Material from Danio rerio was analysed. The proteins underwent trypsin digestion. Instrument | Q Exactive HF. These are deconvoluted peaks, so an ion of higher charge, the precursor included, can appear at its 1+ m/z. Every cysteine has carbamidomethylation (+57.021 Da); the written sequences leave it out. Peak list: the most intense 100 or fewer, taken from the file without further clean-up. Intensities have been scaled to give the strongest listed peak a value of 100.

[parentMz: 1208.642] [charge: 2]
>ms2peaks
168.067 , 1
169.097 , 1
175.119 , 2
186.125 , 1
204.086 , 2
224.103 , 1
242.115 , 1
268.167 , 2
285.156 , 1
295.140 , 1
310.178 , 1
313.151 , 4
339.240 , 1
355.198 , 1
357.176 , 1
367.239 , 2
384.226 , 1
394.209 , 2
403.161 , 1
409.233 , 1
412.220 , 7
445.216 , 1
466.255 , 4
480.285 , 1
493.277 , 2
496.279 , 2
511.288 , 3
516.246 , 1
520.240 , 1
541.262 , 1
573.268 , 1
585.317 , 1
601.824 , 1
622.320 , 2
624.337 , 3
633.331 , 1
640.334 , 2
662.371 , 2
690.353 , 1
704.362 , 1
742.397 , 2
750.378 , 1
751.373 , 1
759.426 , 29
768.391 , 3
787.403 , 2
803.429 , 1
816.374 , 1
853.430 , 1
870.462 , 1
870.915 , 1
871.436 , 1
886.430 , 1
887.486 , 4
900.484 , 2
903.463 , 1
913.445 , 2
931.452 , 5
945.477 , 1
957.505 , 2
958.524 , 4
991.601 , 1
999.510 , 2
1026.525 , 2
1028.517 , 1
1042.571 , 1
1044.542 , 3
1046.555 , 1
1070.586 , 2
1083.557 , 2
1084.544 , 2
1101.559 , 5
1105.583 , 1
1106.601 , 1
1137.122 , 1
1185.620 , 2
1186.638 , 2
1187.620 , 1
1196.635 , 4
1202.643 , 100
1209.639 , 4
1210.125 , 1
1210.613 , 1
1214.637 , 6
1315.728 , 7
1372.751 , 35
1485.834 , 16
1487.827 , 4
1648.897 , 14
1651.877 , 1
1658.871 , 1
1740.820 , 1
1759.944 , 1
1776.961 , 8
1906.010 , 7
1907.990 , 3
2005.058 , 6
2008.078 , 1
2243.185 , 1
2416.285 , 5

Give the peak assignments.
175.119 [y1 +R] | 409.233 [y3 +PH] | 466.255 [y4 +G] | 662.371 [y6 +PV] | 759.426 [y7 +P] | 887.486 [y8 +Q] | 958.524 [y9 +A] | 1105.583 [y10 +F] | 1202.643 [y11 +P] | 601.824 [y11++] | 1315.728 [y12 +I] | 1372.751 [y13 +G] | 1485.834 [y14 +L] | 1648.897 [y15 +Y] | 1776.961 [y16 +Q] | 1906.010 [y17 +E] | 2005.058 [y18 +V] | 242.115 [b3 +GSP] | 313.151 [b4 +A] | 412.220 [b5 +V] | 511.288 [b6 +V] | 640.334 [b7 +E] | 768.391 [b8 +Q] | 931.452 [b9 +Y] | 1044.542 [b10 +L] | 1101.559 [b11 +G] | 1214.637 [b12 +I] | 742.397 [y7-NH3] | 870.462 [y8-NH3] | 1185.620 [y11-NH3] | 1759.944 [y16-NH3] | 224.103 [b3-H2O] | 295.140 [b4-H2O] | 394.209 [b5-H2O] | 493.277 [b6-H2O] | 622.320 [b7-H2O] | 750.378 [b8-H2O] | 913.445 [b9-H2O] | 1026.525 [b10-H2O] | 1083.557 [b11-H2O] | 1196.635 [b12-H2O] | 285.156 [a4] | 384.226 [a5] | 903.463 [a9] | 2416.285 [prec] | 169.097 [internal-PA] | 268.167 [internal-PAV] | 355.198 [internal-SPAV] | 357.176 [internal-VEQ] | 496.279 [internal-PAVVE] | 520.240 [internal-VEQY] | 585.317 [internal-PPVGPH] | 624.337 [internal-PAVVEQ]

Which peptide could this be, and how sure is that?
GSPAVVEQYLGIPFAQPPVGPHR
P(correct): 99%
Close rivals: -